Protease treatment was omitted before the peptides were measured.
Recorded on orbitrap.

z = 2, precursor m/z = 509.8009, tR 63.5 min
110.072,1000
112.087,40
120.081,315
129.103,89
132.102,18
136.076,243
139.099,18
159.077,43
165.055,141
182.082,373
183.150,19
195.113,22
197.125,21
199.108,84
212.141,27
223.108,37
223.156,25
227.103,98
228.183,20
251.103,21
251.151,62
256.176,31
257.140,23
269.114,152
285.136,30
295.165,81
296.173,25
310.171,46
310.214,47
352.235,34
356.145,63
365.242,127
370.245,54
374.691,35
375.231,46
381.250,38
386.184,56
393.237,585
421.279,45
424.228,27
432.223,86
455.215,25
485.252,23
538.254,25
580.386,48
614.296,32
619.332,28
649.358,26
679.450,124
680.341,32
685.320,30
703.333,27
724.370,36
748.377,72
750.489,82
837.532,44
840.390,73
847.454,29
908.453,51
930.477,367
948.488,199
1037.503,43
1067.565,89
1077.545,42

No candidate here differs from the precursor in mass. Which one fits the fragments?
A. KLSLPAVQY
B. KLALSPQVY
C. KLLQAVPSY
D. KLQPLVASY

KLQPLVASY, labeled D. Matched b and y ions by option: 2 for A, 2 for B, 4 for C and 7 for D.

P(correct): 99%
Identified fragments: 182.082 -> y_1, 269.114 -> y_2, 649.358 -> y_6, 370.245 -> b_3, 580.386 -> b_5, 679.450 -> b_6, 750.489 -> b_7, 251.103 -> y_2-H2O, 352.235 -> b_3-H2O, 310.214 -> PLV internal, 381.250 -> PLVA internal, 136.076 -> imm. Y
Likely co-fragmented peptide: RVHPEEVTFHLY, 3+, precursor 509.60. Ions: 256.176 -> b_2, 295.165 -> y_2, 393.237 -> b_3, 432.223 -> y_3, 619.332 -> b_5, 680.341 -> y_5, 748.377 -> b_6, 908.453 -> y_7, 948.488 -> b_8, 1037.503 -> y_8